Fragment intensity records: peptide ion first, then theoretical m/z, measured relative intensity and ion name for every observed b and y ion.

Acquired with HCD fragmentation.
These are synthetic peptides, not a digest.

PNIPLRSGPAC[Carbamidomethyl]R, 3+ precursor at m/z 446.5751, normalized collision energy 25
175.12(1)[y1] 212.10(30)[b2] 252.12(1)[y4²⁺] 280.63(1)[y5²⁺] 325.19(10)[b3]
346.22(1)[b6²⁺] 402.20(1)[y7²⁺] 458.74(4)[y8²⁺] 503.24(1)[y4] 507.27(100)[y9²⁺]
560.26(1)[y5] 563.81(35)[y10²⁺] 620.83(58)[y11²⁺] 647.29(2)[y6]

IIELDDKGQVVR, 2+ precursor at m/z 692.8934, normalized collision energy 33
175.12(29)[y1] 227.18(79)[b2] 274.19(9)[y2] 343.72(6)[y6²⁺] 356.22(54)[b3]
373.26(8)[y3] 401.23(14)[y7²⁺] 458.75(14)[y8²⁺] 469.30(4)[b4] 501.31(6)[y4]
515.29(50)[y9²⁺] 558.34(57)[y5] 579.81(70)[y10²⁺] 584.33(3)[b5] 636.35(65)[y11²⁺]
686.43(61)[y6] 699.36(2)[b6] 801.46(42)[y7] 916.48(69)[y8] 1029.57(56)[y9]
1111.60(1)[b10] 1158.61(100)[y10] 1210.67(1)[b11] 1271.70(7)[y11]

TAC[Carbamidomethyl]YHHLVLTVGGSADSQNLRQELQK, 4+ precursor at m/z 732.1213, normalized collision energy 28
147.11(10)[y1] 173.09(5)[b2] 275.17(3)[y2] 333.12(2)[b3] 385.66(2)[b6²⁺]
442.20(16)[b7²⁺] 491.73(28)[b8²⁺] 548.27(21)[b9²⁺] 577.30(4)[y16³⁺] 598.80(17)[b10²⁺]
648.33(7)[b11²⁺] 676.84(6)[b12²⁺] 679.85(5)[y11²⁺] 705.35(4)[b13²⁺] 715.37(6)[y12²⁺]
758.89(8)[y13²⁺] 770.30(5)[b6] 787.40(22)[y14²⁺] 815.91(100)[y15²⁺] 865.45(29)[y16²⁺]
883.39(9)[b7] 885.42(12)[b17²⁺] 915.97(25)[y17²⁺] 918.46(8)[y24³⁺] 972.51(20)[y18²⁺]
982.46(7)[b8] 1006.47(6)[b19²⁺] 1022.05(3)[y19²⁺] 1095.54(4)[b9]